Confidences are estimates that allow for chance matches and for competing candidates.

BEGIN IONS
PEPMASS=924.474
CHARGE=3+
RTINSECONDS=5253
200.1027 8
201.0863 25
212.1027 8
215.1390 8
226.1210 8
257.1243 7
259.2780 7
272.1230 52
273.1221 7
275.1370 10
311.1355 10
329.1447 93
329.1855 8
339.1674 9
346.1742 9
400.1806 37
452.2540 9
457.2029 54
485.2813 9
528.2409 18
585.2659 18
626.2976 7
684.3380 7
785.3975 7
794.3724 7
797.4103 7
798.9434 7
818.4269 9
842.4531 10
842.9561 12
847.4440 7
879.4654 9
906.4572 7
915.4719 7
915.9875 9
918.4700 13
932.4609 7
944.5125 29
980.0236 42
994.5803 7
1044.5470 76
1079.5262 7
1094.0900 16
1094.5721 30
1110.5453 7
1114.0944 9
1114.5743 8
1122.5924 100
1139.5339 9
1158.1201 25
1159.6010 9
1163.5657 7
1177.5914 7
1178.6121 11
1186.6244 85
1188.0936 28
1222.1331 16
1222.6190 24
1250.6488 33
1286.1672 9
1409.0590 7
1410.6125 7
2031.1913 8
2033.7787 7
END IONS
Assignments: 1122.5924 y20++, 329.1447 b4, 1186.6244 y22++, 1044.5470 y18++, 457.2029 b6, 272.1230 b3, 980.0236 y17++, 400.1806 b5, 1250.6488 y24++, 944.5125 y16++, 1158.1201 y21++, 201.0863 b2, 528.2409 b7, 585.2659 b8, 1094.0900 y19++, 1222.1331 y23++, 918.4700 precursor-H2O+++, 842.9561 y14++ iso1, 311.1355 b4-H2O, 842.4531 y14++, 1286.1672 y25++, 915.9875 y15++, 200.1027 internal AAG, 257.1243 internal AGAG, 684.3380 b9, 798.9434 y13++
Suggested sequence: (ac)-SAAGAGAGVEAGFSSEELLSLRFPLHR (99%)
Monoisotopic mass: 2770.4038 Da
Bond coverage: 13 of 26
Source protein: Ankyrin repeat domain-containing protein 10 (ANKRD10, Q9NXR5)
Residues: 2-28
Residues whose order the peaks leave open: S1-A2, S15-R27

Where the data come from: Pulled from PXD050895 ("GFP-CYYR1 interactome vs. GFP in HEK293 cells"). The sample under study is from Homo sapiens. Sample details: strain: HEK293; material: cell lysate; extract: GFP-Trap affinity pull-down. Proteins were subjected to digestion with trypsin. The fragmentation method was HCD, and the measurements were made on Q Exactive HF-X.